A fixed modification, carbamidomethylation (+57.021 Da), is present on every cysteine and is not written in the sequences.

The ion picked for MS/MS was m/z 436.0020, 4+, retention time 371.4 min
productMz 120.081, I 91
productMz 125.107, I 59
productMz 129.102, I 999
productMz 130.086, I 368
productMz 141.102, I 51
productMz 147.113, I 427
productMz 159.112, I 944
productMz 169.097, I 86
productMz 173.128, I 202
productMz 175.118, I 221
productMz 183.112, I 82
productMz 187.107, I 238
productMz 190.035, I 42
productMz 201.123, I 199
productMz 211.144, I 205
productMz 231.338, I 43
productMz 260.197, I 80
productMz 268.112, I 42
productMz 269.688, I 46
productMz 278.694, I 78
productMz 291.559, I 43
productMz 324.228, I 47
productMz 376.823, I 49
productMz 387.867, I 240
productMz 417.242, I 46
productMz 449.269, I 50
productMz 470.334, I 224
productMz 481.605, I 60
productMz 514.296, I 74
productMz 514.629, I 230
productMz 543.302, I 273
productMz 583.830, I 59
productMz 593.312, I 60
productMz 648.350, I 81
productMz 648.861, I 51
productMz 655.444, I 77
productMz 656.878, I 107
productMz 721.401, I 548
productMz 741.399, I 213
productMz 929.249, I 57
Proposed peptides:
1. LSVEDREKEGKPLLK | 0.99
Chemical formula: C76H133N21O25
Monoisotopic mass: 1739.9781 Da
Share of listed intensity explained: 76%
Bond coverage: 8 of 14
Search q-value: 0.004
Neutral mass: 1739.979 Da
Ions assigned:
129.102  y1-H2O
130.086  y1-NH3
147.113  y1
159.112  int SV-CO
169.097  int SV-H2O
173.128  a2
183.112  b2-H2O
187.107  int SV
201.123  b2
211.144  int PL
260.197  y2
324.228  int PLL
470.334  y4
514.296  y13^3
543.302  y14^3
655.444  y6
656.878  y11^2
721.401  y12^2
741.399  b13^2

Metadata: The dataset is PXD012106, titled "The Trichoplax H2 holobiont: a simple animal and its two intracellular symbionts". The sample was prepared from Trichoplax sp. H2. Recorded for this sample: material: whole animals. Proteins were digested with trypsin. Run on Q Exactive, fragmented with HCD.